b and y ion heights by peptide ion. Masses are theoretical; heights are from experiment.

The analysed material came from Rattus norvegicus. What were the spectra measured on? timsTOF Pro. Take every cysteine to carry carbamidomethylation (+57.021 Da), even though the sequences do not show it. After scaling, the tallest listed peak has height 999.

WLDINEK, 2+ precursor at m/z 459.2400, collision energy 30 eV
276.155	490	y2
390.198	709	y3
503.282	529	y4
528.282	999	b4
618.309	809	y5
731.393	779	y6

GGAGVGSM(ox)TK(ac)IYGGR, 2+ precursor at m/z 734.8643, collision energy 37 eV
243.109	330	b4
289.162	232	y3
342.177	697	b5
399.199	251	b6
452.225	999	y4
565.309	655	y5
633.266	181	b8
734.314	641	b9
735.415	325	y6
836.462	349	y7
904.419	293	b10
983.498	567	y8
1017.503	237	b11
1070.530	706	y9
1127.551	492	y10
1180.567	246	b12
1226.620	107	y11
1237.588	265	b13
1283.641	135	y12

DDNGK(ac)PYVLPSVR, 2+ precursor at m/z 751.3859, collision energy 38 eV
345.104	85	b3
361.219	83	y3
402.126	158	b4
458.272	247	y4
571.356	337	y5
572.231	266	b5
669.284	75	b6
670.425	108	y6
832.347	82	b7
833.488	79	y7
930.541	999	y8
931.416	51	b8
1044.500	61	b9
1100.646	38	y9
1157.668	41	y10
1271.711	27	y11

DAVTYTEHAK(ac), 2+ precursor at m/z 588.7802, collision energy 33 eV
260.160	98	y2
286.140	114	b3
387.187	63	b4
397.219	186	y3
526.262	186	y4
550.251	51	b5
627.310	470	y5
651.298	37	b6
790.373	679	y6
891.421	999	y7
917.400	60	b8
988.437	14	b9
990.489	151	y8